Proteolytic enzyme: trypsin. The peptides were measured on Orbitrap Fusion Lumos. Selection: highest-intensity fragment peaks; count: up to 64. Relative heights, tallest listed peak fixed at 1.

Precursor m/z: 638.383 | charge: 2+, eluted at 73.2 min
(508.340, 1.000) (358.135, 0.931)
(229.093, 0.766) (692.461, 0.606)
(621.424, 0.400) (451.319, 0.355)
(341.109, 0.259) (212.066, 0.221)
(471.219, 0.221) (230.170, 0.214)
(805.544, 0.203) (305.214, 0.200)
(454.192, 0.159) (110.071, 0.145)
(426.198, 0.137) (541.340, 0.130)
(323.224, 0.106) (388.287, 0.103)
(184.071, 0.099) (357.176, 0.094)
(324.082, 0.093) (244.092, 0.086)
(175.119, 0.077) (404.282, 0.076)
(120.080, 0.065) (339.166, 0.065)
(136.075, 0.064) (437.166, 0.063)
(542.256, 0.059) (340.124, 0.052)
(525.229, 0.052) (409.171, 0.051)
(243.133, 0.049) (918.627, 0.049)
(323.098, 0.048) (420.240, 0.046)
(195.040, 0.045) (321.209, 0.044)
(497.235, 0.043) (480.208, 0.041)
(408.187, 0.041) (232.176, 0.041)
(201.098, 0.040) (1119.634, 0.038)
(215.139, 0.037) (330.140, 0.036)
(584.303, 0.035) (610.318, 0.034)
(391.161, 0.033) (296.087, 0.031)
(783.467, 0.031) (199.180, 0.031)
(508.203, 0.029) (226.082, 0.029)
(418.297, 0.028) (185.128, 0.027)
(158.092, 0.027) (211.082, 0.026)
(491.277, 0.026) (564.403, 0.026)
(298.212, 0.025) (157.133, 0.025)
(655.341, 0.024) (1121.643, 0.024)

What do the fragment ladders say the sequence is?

Precursor: m/z 638.383; charge: 2+; neutral mass: 1274.751 Da.

Reading from the C-terminal end, the y series starts at water plus a proton (19.018):
y1 451.319: +432.301 = K(+304.21)
y2 508.340: +57.021 = G
y3 621.424: +113.084 = L/I
y4 692.461: +71.037 = A
y5 805.544: +113.083 = L/I
y6 918.627: +113.083 = L/I
Delta (MH+ - last y): 357.13 = a gap, not read here

Start at 1.007 (a proton) and follow the b series from the N-terminus:
b2 229.093: +228.086 = a gap consistent with M + P, or N + N
b3 358.135: +129.042 = E
b4 471.219: +113.084 = L/I
b5 584.303: +113.084 = L/I
b6 655.341: +71.038 = A
From the last b ion to the whole peptide (MH+, less water): 602.41 = a gap, not read here

Combined: <gap 228.086>ELLALGK(tmtpro). These steps give only the mass of each gap. Each L may be isoleucine.

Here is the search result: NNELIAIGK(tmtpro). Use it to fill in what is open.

Gap 228.086 -> NN (228.086)
Calculated mass 1274.752 Da; observed 1274.751 Da.

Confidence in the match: very high, 99%
What each peak is: 451.319 = y1 | 508.340 = y2 | 621.424 = y3 | 692.461 = y4 | 805.544 = y5 | 918.627 = y6 | 229.093 = b2 | 358.135 = b3 | 471.219 = b4 | 584.303 = b5 | 655.341 = b6 | 211.082 = b2-H2O | 212.066 = b2-NH3 | 340.124 = b3-H2O | 341.109 = b3-NH3 | 454.192 = b4-NH3 | 201.098 = a2 | 330.140 = a3 | 157.133 = int. IA-CO | 185.128 = int. IA | 215.139 = int. EL-CO | 226.082 = int. NE-H2O | 243.133 = int. EL | 244.092 = int. NE | 298.212 = int. LIA | 339.166 = int. NEL-H2O | 357.176 = int. NEL | 305.214 = whole tag